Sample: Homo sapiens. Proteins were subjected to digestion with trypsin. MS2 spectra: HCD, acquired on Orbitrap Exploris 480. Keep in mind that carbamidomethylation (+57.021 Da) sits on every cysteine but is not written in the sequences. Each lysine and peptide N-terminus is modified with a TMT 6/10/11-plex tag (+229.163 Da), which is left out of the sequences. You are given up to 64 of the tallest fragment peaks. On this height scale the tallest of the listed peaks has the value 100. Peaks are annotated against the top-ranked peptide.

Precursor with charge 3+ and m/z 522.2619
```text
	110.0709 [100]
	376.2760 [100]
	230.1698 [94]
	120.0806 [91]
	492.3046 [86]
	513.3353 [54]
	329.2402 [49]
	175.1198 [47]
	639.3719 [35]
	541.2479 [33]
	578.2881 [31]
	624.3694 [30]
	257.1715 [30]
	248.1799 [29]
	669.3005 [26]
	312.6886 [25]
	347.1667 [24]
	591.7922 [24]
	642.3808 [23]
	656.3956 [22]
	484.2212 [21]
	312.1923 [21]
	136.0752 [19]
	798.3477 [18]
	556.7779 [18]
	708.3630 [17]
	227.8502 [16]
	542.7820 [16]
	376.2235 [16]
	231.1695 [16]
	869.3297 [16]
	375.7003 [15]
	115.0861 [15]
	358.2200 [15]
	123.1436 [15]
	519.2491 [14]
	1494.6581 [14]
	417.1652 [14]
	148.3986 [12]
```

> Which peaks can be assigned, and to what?
175.1198 → y1
347.1667 → y3
484.2212 → y4
541.2479 → y5
669.3005 → y6
798.3477 → y7
329.2402 → b1
492.3046 → b2
639.3719 → b3
110.0709 → immonium H
120.0806 → immonium F
136.0752 → immonium Y
230.1698 → cleaved tag

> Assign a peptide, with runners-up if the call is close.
{"VYFQEQGHGDR": 0.99}